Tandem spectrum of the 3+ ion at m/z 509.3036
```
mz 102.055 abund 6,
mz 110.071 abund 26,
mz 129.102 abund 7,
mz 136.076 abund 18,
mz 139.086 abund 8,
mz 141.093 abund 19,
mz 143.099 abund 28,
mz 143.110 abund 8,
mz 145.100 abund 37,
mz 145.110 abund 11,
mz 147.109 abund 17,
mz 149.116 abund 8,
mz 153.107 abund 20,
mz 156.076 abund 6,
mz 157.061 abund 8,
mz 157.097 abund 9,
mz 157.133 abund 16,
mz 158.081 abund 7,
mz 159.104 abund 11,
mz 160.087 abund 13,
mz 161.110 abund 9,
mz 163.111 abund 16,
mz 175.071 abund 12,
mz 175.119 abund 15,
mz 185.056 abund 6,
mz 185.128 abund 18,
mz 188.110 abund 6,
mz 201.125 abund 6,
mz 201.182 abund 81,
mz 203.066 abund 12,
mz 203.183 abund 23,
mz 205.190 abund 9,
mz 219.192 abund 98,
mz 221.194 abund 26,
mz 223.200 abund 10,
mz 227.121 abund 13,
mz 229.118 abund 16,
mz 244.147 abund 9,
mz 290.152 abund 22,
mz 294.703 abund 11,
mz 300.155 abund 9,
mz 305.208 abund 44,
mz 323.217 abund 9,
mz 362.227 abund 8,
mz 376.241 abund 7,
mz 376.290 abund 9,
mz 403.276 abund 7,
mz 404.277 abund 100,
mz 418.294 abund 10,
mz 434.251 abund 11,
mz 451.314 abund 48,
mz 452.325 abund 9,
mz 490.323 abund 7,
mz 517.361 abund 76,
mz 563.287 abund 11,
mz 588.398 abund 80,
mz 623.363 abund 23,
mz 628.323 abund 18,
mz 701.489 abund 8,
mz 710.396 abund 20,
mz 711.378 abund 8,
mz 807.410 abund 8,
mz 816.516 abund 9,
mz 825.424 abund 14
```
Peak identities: 300.155 ALD internal, 305.208 intact tag, 376.290 a1, 404.277 b1, 451.314 y1, 490.323 y2-H2O, 517.361 b2, 588.398 b3, 623.363 y3, 701.489 b4, 710.396 y4, 807.410 y5-H2O, 816.516 b5, 825.424 y5
Call: [iTRAQ8plex]-VIALDSDGK[iTRAQ8plex] (near certain, 99%)
Elemental formula: C53[13C]14H116N16[15N]2O21
Calculated mass: 1524.8973 Da
Precursor error: -5.4 ppm
Bonds covered: 7 of 8
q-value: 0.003
Precursor neutral mass: 1524.889 Da
Cleavage: one end was not made by the enzyme
Residues the ladder does not order: D7-G8

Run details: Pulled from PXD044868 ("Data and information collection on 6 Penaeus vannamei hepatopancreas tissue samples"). The analysed material came from Penaeus vannamei. Recorded for this sample: material: hepatopancreas; treatment: white spot syndrome virus infection; time: 12 h post infection. Proteolysis was carried out with trypsin. Spectra were acquired on Q Exactive HF.